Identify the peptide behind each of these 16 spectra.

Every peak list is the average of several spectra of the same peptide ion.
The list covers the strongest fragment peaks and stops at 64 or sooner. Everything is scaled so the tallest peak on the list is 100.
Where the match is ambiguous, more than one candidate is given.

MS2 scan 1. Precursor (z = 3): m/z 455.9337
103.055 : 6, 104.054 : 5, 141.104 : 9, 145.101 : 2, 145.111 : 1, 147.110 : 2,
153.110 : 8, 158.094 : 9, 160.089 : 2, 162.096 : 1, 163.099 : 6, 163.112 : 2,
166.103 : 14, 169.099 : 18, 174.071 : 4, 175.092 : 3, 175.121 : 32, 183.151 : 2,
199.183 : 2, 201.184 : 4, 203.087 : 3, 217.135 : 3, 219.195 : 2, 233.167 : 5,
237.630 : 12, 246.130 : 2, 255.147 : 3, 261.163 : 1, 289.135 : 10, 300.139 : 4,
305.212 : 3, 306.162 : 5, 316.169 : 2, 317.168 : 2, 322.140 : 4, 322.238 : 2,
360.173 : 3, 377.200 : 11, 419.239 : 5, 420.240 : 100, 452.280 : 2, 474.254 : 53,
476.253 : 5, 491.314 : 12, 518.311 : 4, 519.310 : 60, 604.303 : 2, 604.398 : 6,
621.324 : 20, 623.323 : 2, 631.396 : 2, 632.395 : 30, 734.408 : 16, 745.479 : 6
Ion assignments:
b1 420.240
b2 519.310
y4 474.254
y1 175.121
b3 632.395
y5 621.324
PA internal 169.099
y6 734.408
y4^2 237.630
a2 491.314
y3 377.200
y2-NH3 289.135
y1-NH3 158.094
PA-CO internal 141.104
a3 604.398
b4 745.479
y2 306.162
immonium M 104.054
LF-CO internal 233.167
PAM internal 300.139
AM-CO internal 175.092
y3-NH3 360.173
AM internal 203.087
cleaved tag 305.212
FPA internal 316.169
LF internal 261.163
Candidate: (itraq8)-DVILFPAMR 99%
Modified residues: an iTRAQ 8-plex tag on the N-terminus
Formula: C56[13C]7H104N15[15N]O15S
Explained intensity: 82%
Bonds covered: 8 of 8

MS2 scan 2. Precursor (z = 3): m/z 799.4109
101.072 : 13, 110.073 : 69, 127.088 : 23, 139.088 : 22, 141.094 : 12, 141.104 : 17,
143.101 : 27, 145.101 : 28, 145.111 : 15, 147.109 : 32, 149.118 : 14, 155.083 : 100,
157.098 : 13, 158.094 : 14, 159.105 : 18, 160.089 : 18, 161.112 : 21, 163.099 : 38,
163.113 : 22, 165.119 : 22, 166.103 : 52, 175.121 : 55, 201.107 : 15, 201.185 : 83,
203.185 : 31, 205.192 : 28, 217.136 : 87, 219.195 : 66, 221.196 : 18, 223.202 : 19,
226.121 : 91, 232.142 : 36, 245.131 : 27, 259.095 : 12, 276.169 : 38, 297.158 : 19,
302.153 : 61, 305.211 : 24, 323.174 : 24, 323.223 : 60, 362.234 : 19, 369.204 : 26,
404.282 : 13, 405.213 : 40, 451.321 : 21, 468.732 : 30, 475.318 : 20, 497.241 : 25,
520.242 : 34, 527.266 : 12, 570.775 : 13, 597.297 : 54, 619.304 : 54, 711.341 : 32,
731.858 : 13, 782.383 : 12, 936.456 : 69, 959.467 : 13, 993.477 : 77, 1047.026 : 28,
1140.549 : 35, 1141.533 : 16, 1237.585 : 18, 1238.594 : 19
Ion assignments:
immonium H 110.073
y1 175.121
y3 405.213
y2 276.169
y4 520.242
cleaved tag 305.211
b2 475.318
b1 362.234
y1-NH3 158.094
Candidate: (itraq8)-GLETPLRPPVHEMDN(deam)ETR 90%
Modified residues: an iTRAQ 8-plex tag on the N-terminus and deamidation on N15
Formula: C95[13C]7H166N29[15N]O34S
Explained intensity: 15%
Bonds covered: 6 of 17

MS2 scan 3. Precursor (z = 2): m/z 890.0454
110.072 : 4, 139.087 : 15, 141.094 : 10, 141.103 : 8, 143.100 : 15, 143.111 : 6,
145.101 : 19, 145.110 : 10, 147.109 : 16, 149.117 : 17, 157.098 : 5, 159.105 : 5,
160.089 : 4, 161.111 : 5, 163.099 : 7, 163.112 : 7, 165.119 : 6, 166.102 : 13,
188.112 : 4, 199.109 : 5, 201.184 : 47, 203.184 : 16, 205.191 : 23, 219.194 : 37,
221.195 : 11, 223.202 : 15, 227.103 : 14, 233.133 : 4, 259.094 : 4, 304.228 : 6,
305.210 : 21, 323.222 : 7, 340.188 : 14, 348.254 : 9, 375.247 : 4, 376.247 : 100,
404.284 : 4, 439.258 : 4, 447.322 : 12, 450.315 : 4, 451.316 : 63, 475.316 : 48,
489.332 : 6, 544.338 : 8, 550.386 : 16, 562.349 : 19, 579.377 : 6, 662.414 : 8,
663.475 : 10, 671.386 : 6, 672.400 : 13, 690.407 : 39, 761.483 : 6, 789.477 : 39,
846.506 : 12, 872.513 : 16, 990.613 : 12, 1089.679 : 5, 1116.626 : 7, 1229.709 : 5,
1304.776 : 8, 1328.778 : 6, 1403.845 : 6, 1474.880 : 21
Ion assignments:
b1 376.247
y1 451.316
b2 475.316
b5 789.477
b4 690.407
cleaved tag 305.210
b3 562.349
b6-H2O 872.513
y2 550.386
PEL internal 340.188
PE internal 227.103
b4-H2O 672.400
y6 990.613
a2 447.322
y3 663.475
a1 348.254
b3-H2O 544.338
a4 662.414
y9 1304.776
b8 1116.626
b10 1328.778
a5 761.483
y10 1403.845
TP internal 199.109
b9 1229.709
y7 1089.679
PELV internal 439.258
Candidate: (itraq8)-AVSQVTPELVK(itraq8) 99%
Modified residues: an iTRAQ 8-plex tag on the N-terminus and an iTRAQ 8-plex tag on K11
Formula: C66[13C]14H139N19[15N]2O23
Explained intensity: 56%
Bonds covered: 8 of 10

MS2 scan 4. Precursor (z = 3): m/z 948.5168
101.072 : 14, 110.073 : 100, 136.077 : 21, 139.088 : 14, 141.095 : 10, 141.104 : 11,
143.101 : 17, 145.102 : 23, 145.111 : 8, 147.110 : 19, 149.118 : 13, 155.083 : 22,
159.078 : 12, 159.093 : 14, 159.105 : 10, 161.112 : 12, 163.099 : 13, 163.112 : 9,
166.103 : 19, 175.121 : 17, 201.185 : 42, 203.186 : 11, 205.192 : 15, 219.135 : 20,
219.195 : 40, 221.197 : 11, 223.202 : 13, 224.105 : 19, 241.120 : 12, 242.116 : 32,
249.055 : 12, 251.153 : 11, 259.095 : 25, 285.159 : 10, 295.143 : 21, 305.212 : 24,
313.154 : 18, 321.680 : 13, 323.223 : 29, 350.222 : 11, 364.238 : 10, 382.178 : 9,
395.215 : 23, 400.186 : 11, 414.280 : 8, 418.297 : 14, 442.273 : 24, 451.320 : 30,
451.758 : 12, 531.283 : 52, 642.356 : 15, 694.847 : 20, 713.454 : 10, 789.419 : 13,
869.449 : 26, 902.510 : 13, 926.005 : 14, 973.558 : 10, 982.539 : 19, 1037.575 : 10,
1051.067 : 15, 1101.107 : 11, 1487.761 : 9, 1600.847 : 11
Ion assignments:
immonium H 110.073
y6 531.283
PGS internal 242.116
b13^2 869.449
cleaved tag 305.212
b1 442.273
b4^2 395.215
y2 219.135
b10^2 694.847
b15^2 982.539
PGS-H2O internal 224.105
PGSA internal 313.154
b3 642.356
b16^2 1051.067
b14^2 926.005
immonium Q 101.072
b4 789.419
b3^2 321.680
b5 902.510
b5^2 451.758
PGSAS internal 400.186
b12 1600.847
VIH internal 350.222
b6 973.558
IHL internal 364.238
b11 1487.761
a1 414.280
Candidate: (itraq8)-HAEFLAQDDGVIHLLHVLPGSASL 99%
Modified residues: an iTRAQ 8-plex tag on the N-terminus
Formula: C122[13C]7H203N34[15N]O37
Explained intensity: 48%
Bonds covered: 14 of 23

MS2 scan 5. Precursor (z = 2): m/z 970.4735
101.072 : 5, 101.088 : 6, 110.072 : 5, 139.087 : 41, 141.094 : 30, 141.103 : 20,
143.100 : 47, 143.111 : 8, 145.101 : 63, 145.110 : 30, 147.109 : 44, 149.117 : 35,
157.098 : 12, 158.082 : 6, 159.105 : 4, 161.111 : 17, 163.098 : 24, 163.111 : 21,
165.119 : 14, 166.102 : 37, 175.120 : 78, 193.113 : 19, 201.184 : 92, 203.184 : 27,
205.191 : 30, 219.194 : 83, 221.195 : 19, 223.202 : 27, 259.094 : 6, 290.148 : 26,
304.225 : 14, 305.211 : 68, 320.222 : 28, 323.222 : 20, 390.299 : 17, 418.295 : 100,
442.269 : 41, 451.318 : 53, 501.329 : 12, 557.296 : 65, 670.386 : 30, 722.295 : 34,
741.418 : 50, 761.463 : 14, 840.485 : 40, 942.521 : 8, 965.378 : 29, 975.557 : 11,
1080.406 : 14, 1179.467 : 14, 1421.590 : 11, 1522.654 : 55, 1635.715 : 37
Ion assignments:
b1 418.295
y1 175.120
cleaved tag 305.211
y13 1522.654
y6 722.295
y8 965.378
y2 290.148
a1 390.299
b4 761.463
y10 1179.467
y9 1080.406
b2-H2O 501.329
y12 1421.590
b6 975.557
immonium Q 101.072
Candidate: (itraq8)-ITLEVDQDESSEDR 99%
Modified residues: an iTRAQ 8-plex tag on the N-terminus
Formula: C72[13C]7H130N21[15N]O34
Explained intensity: 30%
Bonds covered: 8 of 13

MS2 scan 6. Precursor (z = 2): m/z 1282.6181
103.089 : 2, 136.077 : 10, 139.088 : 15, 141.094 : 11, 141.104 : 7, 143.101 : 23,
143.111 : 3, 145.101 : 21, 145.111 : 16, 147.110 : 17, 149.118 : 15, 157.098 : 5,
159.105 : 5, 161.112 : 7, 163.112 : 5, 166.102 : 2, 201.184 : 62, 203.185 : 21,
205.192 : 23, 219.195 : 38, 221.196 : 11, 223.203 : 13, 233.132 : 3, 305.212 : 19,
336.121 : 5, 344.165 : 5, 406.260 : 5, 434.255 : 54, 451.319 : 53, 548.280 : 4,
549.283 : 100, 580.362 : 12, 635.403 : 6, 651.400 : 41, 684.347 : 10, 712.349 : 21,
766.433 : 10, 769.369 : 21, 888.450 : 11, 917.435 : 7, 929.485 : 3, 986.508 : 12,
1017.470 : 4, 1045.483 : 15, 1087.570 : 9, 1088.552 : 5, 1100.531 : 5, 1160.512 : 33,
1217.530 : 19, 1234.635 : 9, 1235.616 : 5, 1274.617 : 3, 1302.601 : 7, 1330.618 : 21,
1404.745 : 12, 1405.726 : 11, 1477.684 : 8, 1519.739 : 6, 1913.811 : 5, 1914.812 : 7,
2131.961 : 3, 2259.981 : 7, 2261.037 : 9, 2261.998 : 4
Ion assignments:
b2 549.283
b1 434.255
y1 451.319
y3 651.400
b7 1160.512
b4 769.369
b9 1330.618
b3 712.349
b8 1217.530
cleaved tag 305.212
b6 1045.483
y10 1404.745
y6 986.508
y2 580.362
y10+i 1405.726
a3 684.347
immonium Y 136.077
y4 766.433
y7 1087.570
y8 1234.635
b10 1477.684
y11 1519.739
DYG internal 336.121
a1 406.260
y5 929.485
Candidate: (itraq8)-EDYGFEDGLFTGYDAEK(itraq8) 99%
Modified residues: an iTRAQ 8-plex tag on the N-terminus and an iTRAQ 8-plex tag on K17
Formula: C102[13C]14H166N24[15N]2O39
Explained intensity: 55%
Bonds covered: 15 of 16

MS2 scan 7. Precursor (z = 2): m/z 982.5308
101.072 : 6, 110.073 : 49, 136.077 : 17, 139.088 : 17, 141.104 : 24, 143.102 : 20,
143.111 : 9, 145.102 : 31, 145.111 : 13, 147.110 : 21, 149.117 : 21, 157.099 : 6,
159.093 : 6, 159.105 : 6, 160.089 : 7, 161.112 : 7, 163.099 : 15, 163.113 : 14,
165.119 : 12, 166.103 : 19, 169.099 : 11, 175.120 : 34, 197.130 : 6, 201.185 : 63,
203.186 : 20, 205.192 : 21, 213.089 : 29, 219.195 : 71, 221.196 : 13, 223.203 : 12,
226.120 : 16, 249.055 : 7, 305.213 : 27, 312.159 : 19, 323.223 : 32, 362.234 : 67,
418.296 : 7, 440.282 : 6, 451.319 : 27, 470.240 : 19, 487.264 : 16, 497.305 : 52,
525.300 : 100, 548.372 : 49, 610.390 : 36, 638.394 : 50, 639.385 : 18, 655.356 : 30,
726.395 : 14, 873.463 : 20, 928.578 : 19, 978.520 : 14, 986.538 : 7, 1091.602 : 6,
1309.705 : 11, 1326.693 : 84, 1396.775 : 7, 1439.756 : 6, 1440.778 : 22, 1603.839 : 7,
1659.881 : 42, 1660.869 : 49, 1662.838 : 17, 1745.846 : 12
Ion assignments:
b2 525.300
y12 1326.693
b1 362.234
a2 497.305
b3 638.394
a3 610.390
y1 175.120
y6 655.356
cleaved tag 305.213
y8 873.463
y4-NH3 470.240
immonium Y 136.077
y4 487.264
y7 726.395
b6 978.520
b9 1309.705
y9 986.538
immonium Q 101.072
y13 1439.756
b7 1091.602
Candidate: (itraq8)-GYLPENLFAPAPQSR 99%
Modified residues: an iTRAQ 8-plex tag on the N-terminus
Formula: C83[13C]7H138N23[15N]O25
Explained intensity: 41%
Bonds covered: 9 of 14

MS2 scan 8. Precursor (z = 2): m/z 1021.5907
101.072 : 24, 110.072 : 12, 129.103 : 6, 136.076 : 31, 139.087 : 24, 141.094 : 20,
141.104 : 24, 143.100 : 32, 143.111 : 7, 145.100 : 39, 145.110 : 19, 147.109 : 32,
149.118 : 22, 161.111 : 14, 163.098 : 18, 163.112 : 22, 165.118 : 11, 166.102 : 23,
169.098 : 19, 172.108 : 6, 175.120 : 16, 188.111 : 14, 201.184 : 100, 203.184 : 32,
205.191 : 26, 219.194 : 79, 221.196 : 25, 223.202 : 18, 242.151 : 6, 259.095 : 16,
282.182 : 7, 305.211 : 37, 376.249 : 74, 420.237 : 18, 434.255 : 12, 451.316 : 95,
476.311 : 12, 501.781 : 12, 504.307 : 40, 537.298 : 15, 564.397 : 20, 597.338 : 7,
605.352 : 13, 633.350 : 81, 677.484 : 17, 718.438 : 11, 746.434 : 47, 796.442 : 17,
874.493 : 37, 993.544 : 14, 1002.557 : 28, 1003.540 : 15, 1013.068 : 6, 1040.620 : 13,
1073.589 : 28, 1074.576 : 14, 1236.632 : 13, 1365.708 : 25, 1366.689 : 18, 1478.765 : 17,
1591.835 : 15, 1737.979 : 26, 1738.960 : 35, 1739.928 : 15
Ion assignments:
y1 451.316
b3 633.350
b1 376.249
b4 746.434
b2 504.307
cleaved tag 305.211
b5 874.493
immonium Y 136.076
b6 1002.557
b7 1073.589
b9 1365.708
immonium Q 101.072
y2 564.397
b9+i 1366.689
y3 677.484
b10 1478.765
b11 1591.835
b7+i 1074.576
a3 605.352
b8 1236.632
y6 1040.620
a2 476.311
a4 718.438
precursor-NH3^2 1013.068
Candidate: (itraq8)-AQEIQQAYELIK(itraq8) 99%
Modified residues: an iTRAQ 8-plex tag on the N-terminus and an iTRAQ 8-plex tag on K12
Formula: C78[13C]14H152N22[15N]2O27
Explained intensity: 45%
Bonds covered: 11 of 11

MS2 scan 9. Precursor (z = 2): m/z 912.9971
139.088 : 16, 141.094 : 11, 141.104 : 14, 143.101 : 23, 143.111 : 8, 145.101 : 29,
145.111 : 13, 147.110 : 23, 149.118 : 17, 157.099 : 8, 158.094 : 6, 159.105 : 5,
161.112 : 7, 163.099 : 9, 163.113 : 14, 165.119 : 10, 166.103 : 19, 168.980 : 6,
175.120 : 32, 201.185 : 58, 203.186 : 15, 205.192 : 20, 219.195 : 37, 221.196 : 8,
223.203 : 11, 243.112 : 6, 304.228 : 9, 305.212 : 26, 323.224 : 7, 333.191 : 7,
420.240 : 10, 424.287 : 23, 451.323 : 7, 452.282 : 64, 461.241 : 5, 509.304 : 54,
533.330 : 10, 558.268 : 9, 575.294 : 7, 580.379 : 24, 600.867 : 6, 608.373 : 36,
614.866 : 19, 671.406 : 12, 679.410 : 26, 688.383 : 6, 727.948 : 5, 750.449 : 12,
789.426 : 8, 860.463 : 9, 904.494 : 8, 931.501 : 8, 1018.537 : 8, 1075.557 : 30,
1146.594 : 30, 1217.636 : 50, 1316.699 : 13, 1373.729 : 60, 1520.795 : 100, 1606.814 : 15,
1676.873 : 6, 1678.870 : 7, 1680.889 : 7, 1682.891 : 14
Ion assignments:
b1 452.282
y15 1373.729
b2 509.304
y13 1217.636
b3 608.373
y1 175.120
y11 1075.557
y12 1146.594
cleaved tag 305.212
b4 679.410
a3 580.379
a1 424.287
y14 1316.699
b5 750.449
y8 860.463
y5-NH3 558.268
GV internal 157.099
y10 1018.537
y9 931.501
precursor-NH3^2 904.494
y7 789.426
y5 575.294
y3 333.191
NQ internal 243.112
y6 688.383
y1-NH3 158.094
y4 461.241
Candidate: (itraq8)-FGVAAGSAATLNQGTR 99%
Modified residues: an iTRAQ 8-plex tag on the N-terminus
Formula: C71[13C]7H129N24[15N]O25
Explained intensity: 49%
Bonds covered: 14 of 15

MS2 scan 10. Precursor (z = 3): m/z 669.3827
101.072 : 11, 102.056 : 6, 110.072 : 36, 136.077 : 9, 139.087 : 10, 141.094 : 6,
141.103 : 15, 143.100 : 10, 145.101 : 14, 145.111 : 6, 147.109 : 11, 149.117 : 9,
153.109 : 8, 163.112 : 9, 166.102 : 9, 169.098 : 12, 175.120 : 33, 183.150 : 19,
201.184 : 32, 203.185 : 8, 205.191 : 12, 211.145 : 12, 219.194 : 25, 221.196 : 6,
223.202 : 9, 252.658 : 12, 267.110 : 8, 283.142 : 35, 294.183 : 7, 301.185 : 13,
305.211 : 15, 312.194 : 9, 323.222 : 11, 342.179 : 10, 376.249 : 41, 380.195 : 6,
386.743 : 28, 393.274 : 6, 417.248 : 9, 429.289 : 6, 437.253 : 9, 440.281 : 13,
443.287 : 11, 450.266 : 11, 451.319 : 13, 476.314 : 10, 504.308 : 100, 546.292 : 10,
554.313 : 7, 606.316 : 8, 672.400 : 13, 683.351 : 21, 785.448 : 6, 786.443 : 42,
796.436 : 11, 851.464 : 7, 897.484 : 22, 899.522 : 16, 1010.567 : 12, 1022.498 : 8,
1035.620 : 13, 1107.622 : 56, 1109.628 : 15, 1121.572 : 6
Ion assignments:
b2 504.308
y9 1107.622
b5 786.443
b1 376.249
immonium H 110.072
PAN internal 283.142
y1 175.120
y7 897.484
y5 683.351
LP-CO internal 183.150
b6 899.522
cleaved tag 305.211
PA-CO internal 141.103
b4 672.400
y8 1010.567
PA internal 169.098
LP internal 211.145
y6 796.436
immonium Q 101.072
y5^2 342.179
a2 476.314
y4 546.292
y3 417.248
PLT internal 312.194
HE internal 267.110
PLT-H2O internal 294.183
y9^2 554.313
IHE internal 380.195
immonium E 102.056
Candidate: (itraq8)-AQPANLPLTIHELER 99%
Modified residues: an iTRAQ 8-plex tag on the N-terminus
Formula: C82[13C]7H148N25[15N]O26
Explained intensity: 61%
Bonds covered: 12 of 14

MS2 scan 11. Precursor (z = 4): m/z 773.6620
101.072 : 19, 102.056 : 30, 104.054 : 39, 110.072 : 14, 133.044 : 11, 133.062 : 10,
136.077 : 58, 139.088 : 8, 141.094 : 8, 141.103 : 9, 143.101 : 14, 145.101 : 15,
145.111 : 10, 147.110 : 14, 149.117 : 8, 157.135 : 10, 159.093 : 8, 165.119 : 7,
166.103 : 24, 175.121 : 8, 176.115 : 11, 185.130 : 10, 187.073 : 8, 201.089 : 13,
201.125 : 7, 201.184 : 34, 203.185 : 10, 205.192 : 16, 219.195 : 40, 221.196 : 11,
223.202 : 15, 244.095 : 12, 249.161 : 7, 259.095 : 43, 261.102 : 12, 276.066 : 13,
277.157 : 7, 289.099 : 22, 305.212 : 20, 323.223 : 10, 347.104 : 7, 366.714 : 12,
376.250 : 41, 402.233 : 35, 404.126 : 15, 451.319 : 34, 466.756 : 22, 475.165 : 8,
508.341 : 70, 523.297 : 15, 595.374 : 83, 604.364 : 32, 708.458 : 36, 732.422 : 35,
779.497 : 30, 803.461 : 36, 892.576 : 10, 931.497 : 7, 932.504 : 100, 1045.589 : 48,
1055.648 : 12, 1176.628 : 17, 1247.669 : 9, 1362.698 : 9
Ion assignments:
b6 932.504
y3 595.374
y2 508.341
immonium Y 136.077
b7 1045.589
b1 376.250
immonium M 104.054
y4 708.458
b5 803.461
b4 732.422
y1 451.319
b3 604.364
y5 779.497
immonium E 102.056
C(cam)Q internal 289.099
cleaved tag 305.212
immonium Q 101.072
b8 1176.628
DC(cam)Q internal 404.126
AE internal 201.089
DC(cam) internal 276.066
y7 1055.648
C(cam)Q-CO internal 261.102
DQ internal 244.095
immonium C(cam) 133.044
y6 892.576
LA internal 185.130
LA-CO internal 157.135
b9 1247.669
b10 1362.698
ADC(cam)Q internal 475.165
AD internal 187.073
YL internal 277.157
YL-CO internal 249.161
IS internal 201.125
ADC(cam) internal 347.104
Candidate: (itraq8)-AIDQAELMADC(cam)QISSVYLALSGK(itraq8) 99%
Modified residues: an iTRAQ 8-plex tag on the N-terminus, carbamidomethylation on C11 and an iTRAQ 8-plex tag on K23
Formula: C120[13C]14H223N33[15N]2O43S2
Explained intensity: 68%
Bonds covered: 16 of 22

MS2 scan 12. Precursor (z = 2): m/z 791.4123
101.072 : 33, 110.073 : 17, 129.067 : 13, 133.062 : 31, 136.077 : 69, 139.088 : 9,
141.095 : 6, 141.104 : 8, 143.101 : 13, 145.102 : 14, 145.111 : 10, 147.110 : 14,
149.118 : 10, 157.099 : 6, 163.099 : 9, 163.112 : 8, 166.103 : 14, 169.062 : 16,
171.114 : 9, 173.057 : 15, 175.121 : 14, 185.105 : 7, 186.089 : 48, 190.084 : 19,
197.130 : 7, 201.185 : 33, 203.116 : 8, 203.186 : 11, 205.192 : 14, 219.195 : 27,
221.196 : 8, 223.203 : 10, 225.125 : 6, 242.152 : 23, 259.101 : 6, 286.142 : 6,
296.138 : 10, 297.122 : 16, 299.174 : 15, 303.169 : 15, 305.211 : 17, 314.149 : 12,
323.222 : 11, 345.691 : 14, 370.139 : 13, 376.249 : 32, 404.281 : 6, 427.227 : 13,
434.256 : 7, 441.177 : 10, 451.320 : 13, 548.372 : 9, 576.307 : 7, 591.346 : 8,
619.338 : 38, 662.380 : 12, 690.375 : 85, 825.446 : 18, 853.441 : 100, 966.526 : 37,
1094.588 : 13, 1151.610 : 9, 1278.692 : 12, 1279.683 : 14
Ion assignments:
b5 853.441
b4 690.375
immonium Y 136.077
QG internal 186.089
b3 619.338
b6 966.526
immonium Q 101.072
b1 376.249
y1 133.062
LQ internal 242.152
y2 190.084
a5 825.446
cleaved tag 305.211
y3 303.169
y2-NH3 173.057
LQG internal 299.174
LQGQ internal 427.227
b7 1094.588
QGQ internal 314.149
a4 662.380
LG internal 171.114
b8 1151.610
a3 591.346
y3-NH3 286.142
Candidate: (itraq8)-ANEAYLQGQLGN 99%
Modified residues: an iTRAQ 8-plex tag on the N-terminus
Formula: C61[13C]7H108N19[15N]O23
Explained intensity: 59%
Bonds covered: 10 of 11

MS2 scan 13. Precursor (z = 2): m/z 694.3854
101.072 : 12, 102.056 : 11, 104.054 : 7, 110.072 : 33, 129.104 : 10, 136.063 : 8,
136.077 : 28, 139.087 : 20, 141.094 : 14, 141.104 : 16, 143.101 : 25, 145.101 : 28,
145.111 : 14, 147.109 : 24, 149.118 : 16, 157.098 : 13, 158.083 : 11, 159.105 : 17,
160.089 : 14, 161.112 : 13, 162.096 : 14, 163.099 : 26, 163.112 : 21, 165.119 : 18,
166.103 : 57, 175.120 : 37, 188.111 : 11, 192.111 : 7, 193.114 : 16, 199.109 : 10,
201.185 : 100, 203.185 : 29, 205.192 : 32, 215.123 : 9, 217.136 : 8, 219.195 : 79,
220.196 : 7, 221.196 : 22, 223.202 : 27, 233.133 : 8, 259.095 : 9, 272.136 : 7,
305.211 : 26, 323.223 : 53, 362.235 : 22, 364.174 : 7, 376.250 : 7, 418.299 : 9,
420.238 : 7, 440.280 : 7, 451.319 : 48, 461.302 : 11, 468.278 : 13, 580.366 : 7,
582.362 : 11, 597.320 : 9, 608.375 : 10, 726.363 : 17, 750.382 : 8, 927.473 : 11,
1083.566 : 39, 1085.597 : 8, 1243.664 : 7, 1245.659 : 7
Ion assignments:
y1 175.120
immonium Y 136.077
cleaved tag 305.211
b1 362.235
immonium Q 101.072
y7 927.473
b2 461.302
b3 608.375
y2-NH3 272.136
Candidate: (itraq8)-GVFISYQNR 90%
Modified residues: an iTRAQ 8-plex tag on the N-terminus
Formula: C56[13C]7H98N17[15N]O17
Explained intensity: 13%
Bonds covered: 4 of 8

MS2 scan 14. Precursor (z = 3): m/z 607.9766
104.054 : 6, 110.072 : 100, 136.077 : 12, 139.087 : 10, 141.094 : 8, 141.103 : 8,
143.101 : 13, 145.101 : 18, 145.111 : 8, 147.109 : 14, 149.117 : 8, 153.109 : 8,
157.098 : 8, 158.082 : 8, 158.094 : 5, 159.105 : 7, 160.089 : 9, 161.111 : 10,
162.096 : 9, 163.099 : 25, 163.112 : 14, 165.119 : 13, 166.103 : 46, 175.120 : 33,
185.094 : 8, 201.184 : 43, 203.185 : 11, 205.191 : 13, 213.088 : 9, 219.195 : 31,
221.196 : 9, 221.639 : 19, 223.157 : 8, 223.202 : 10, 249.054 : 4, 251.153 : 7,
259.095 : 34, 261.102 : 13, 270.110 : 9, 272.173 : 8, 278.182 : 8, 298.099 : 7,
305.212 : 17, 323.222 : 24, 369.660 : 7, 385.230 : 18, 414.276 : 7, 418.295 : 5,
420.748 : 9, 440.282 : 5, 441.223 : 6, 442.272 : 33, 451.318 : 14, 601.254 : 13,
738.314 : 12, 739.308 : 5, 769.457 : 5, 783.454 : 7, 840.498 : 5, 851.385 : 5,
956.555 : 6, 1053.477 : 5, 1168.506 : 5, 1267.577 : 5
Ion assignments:
immonium H 110.072
y1 175.120
b1 442.272
b1^2 221.639
b4^2 385.230
cleaved tag 305.212
y4 601.254
y5 738.314
b5^2 420.748
b2^2 278.182
a1 414.276
y5^2 369.660
immonium M 104.054
y3 441.223
y5+i 739.308
b5 840.498
y1-NH3 158.094
y6 851.385
b4 769.457
y9 1168.506
y10 1267.577
y8 1053.477
Candidate: (itraq8)-HIVDAMLHC(cam)HER 99%
Modified residues: an iTRAQ 8-plex tag on the N-terminus and carbamidomethylation on C9
Formula: C70[13C]7H124N25[15N]O21S2
Explained intensity: 38%
Bonds covered: 10 of 11

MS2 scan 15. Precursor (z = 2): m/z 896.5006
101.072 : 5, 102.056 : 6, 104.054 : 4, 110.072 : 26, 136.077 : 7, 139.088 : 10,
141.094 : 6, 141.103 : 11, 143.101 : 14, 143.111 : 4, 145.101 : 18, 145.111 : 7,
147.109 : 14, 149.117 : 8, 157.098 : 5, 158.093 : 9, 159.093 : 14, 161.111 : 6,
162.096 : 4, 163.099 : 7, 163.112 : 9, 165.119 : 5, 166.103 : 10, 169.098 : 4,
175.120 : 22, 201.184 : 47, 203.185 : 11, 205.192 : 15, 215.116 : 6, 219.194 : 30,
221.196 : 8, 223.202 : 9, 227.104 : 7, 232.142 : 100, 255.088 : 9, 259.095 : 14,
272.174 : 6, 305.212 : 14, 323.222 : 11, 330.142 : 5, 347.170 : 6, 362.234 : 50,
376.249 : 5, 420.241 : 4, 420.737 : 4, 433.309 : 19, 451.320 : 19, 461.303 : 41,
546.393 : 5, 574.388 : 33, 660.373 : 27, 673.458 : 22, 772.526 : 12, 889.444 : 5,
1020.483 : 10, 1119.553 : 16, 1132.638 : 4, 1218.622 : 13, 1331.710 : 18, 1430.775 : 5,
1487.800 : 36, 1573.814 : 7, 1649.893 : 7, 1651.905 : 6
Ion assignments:
y2 232.142
b1 362.234
b2 461.303
b3 574.388
y6 660.373
b4 673.458
y1 175.120
a2 433.309
y12 1331.710
y10 1119.553
cleaved tag 305.212
y11 1218.622
b5 772.526
y9 1020.483
y1-NH3 158.093
y2-NH3 215.116
y3 347.170
a3 546.393
y13 1430.775
y8 889.444
y3-NH3 330.142
b8 1132.638
immonium M 104.054
Candidate: (itraq8)-GVLVVMNDTVLDGR 99%
Modified residues: an iTRAQ 8-plex tag on the N-terminus
Formula: C70[13C]7H134N21[15N]O24S
Explained intensity: 49%
Bonds covered: 10 of 13

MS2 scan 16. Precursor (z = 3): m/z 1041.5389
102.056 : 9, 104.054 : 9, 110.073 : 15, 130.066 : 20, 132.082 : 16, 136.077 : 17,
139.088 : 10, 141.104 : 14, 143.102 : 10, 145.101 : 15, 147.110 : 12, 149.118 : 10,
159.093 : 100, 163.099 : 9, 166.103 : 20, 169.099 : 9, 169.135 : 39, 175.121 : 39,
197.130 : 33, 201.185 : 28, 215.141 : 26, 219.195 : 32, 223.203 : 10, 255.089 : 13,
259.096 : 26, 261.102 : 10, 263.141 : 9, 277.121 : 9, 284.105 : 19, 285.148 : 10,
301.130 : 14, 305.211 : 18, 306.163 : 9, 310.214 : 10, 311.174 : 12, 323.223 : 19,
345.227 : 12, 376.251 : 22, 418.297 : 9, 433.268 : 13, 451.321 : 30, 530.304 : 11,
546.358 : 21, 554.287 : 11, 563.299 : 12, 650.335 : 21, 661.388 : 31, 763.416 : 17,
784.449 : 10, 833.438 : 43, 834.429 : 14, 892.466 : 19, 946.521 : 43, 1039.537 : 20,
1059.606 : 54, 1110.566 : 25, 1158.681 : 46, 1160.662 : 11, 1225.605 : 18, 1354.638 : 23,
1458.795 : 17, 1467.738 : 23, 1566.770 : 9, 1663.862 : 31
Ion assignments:
immonium W 159.093
b8 1059.606
b9 1158.681
b7 946.521
b6 833.438
PV-CO internal 169.135
y1 175.121
PV internal 197.130
b4 661.388
y15 1663.862
y10 1110.566
y13 1467.738
y12 1354.638
b1 376.251
b3 546.358
y6 650.335
y9 1039.537
y8 892.466
y11 1225.605
cleaved tag 305.211
y7 763.416
b6+i 834.429
b2 433.268
y3 345.227
y5 563.299
PVLED internal 554.287
PVL internal 310.214
FE internal 277.121
immonium E 102.056
y14 1566.770
immonium M 104.054
Candidate: (itraq8)-AGLN(deam)GDILVWN(deam)PVLEDAFELSSMGIR 99%
Modified residues: an iTRAQ 8-plex tag on the N-terminus, deamidation on N4 and deamidation on N11
Formula: C133[13C]7H220N33[15N]O44S
Explained intensity: 61%
Bonds covered: 21 of 25

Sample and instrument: The analysed material came from Escherichia coli. Fragmentation was carried out by HCD.